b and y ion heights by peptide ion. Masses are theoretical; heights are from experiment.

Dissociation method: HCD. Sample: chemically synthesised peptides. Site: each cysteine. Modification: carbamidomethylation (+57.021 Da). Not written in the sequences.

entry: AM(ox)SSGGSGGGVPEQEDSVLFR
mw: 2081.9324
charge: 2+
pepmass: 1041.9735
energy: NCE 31
m_z: [175.119, 219.080, 306.112, 322.187, 435.271, 534.340, 594.219, 621.372, 736.399, 765.283, 864.352, 865.441, 993.500, 1122.543, 1219.595, 1318.664, 1375.685, 1432.707, 1489.728, 1576.760, 1633.782, 1690.803, 1777.835, 1864.867]
intensity: [7, 7, 3, 6, 8, 3, 1, 17, 6, 3, 4, 4, 6, 2, 100, 4, 6, 5, 9, 4, 3, 4, 1, 2]
ann: ["y1", "b2", "b3", "y2", "y3", "y4", "b7", "y5", "y6", "b10", "b11", "y7", "y8", "y9", "y10", "y11", "y12", "y13", "y14", "y15", "y16", "y17", "y18", "y19"]

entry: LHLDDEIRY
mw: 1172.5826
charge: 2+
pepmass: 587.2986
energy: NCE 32
m_z: [251.150, 338.182, 364.234, 451.266, 479.261, 496.762, 530.757, 580.309, 594.288, 695.336, 723.331, 810.363, 923.447, 1060.506]
intensity: [76, 2, 12, 16, 1, 1, 69, 12, 1, 18, 3, 42, 100, 4]
ann: ["b2", "y2", "b3", "y3", "b4", "b8^2+", "y8^2+", "y4", "b5", "y5", "b6", "y6", "y7", "y8"]

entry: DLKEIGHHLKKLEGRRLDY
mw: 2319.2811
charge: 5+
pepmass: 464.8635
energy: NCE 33
m_z: [182.081, 229.118, 243.632, 297.108, 300.174, 357.213, 383.884, 390.212, 397.214, 426.582, 433.923, 454.733, 464.277, 465.743, 471.617, 486.256, 509.963, 511.275, 514.631, 522.285, 555.650, 574.657, 575.322, 599.340, 612.352, 637.706, 639.370, 650.380, 655.366, 656.361, 695.912, 698.064, 764.441, 793.420, 861.482]
intensity: [57, 17, 3, 3, 3, 8, 9, 69, 2, 6, 6, 29, 16, 19, 3, 39, 82, 85, 10, 5, 43, 75, 100, 6, 33, 4, 47, 10, 27, 13, 44, 7, 40, 8, 5]
ann: ["y1", "b2", "b4^2+", "y2", "b5^2+", "b3", "y9^3+", "y6^2+", "b7^2+", "y10^3+", "b11^3+", "y7^2+", "y11^3+", "b8^2+", "b12^3+", "b4", "y12^3+", "y8^2+", "b13^3+", "b9^2+", "y13^3+", "y14^3+", "y9^2+", "b5", "y15^3+", "b16^3+", "y10^2+", "b11^2+", "y16^3+", "b6", "y11^2+", "y17^3+", "y12^2+", "b7", "y14^2+"]

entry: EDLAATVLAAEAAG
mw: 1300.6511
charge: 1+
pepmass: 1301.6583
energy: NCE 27
m_z: [429.198, 500.235, 601.283, 700.351, 813.435, 884.472, 955.509, 1084.552, 1155.589]
intensity: [21, 23, 36, 92, 70, 100, 72, 55, 26]
ann: ["b4", "b5", "b6", "b7", "b8", "b9", "b10", "b11", "b12"]

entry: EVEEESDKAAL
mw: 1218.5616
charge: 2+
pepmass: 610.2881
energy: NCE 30
m_z: [132.102, 203.139, 229.118, 274.176, 358.161, 402.271, 473.704, 487.203, 496.233, 509.222, 604.330, 616.246, 703.278, 733.373, 818.305, 862.415, 946.400, 991.458, 1017.437, 1088.474]
intensity: [100, 57, 81, 5, 24, 22, 5, 16, 4, 7, 81, 5, 3, 71, 7, 58, 8, 91, 21, 21]
ann: ["y1", "y2", "b2", "y3", "b3", "y4", "b8^2+", "b4", "y9^2+", "b9^2+", "y6", "b5", "b6", "y7", "b7", "y8", "b8", "y9", "b9", "b10"]